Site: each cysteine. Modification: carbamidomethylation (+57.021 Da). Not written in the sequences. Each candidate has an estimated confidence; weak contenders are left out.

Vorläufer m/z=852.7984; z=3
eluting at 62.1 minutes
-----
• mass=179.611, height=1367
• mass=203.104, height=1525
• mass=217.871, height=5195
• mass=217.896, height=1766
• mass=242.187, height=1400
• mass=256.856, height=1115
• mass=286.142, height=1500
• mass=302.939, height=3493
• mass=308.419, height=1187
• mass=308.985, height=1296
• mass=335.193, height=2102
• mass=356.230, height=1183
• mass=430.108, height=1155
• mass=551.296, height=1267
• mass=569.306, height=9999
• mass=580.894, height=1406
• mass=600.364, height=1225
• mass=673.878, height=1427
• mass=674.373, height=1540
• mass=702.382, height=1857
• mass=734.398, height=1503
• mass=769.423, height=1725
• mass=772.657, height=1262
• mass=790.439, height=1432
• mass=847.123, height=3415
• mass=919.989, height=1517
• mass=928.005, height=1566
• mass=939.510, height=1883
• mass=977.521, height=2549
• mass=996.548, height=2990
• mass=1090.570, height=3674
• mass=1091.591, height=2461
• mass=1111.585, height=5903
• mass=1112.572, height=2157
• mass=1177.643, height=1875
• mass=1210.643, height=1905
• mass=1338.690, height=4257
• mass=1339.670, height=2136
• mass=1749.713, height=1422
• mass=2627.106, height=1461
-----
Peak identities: b2 at 203.104; int(LK) at 242.187; b3-18 at 286.142; y3 at 335.193; int(KGAV) at 356.230; y5-18 at 551.296; y5 at 569.306; b14^2 at 673.878; b7 at 702.382; y7 at 769.423; y16^2 at 790.439; precursor-17^3 at 847.123; y19^2 at 928.005; y9 at 939.510; b10 at 977.521; y10 at 996.548; b11 at 1090.570; y11 at 1111.585; y24^2 at 1177.643; y12 at 1210.643; y14 at 1338.690
Top candidate: TTTGNKVFGALKGAVDGGLSIPHSTK
P(correct): 90%
Modifications: none
Chemical formula: C112H186N32O36
Calculated mass: 2555.3708 Da
Error: +1.0 ppm
Bond coverage: 12 of 25
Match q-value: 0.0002
Taxon: Homo sapiens
Observed mass: 2555.373 Da
Order not fixed by the main ion series: T3-V7, F8-A10, G13-A14, G18-L19, S20-I21, P22-H23, S24-K26

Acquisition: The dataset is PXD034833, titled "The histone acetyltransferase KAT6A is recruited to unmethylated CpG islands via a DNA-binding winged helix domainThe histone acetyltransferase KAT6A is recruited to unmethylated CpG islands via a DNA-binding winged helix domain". Species of origin: Homo sapiens. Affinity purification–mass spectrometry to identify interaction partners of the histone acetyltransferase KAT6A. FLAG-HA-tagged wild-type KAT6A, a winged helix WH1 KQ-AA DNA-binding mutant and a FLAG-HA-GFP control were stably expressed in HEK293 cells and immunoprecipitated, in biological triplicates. Digestion of the proteins employed trypsin. MS/MS on Q Exactive HF, fragmentation by HCD.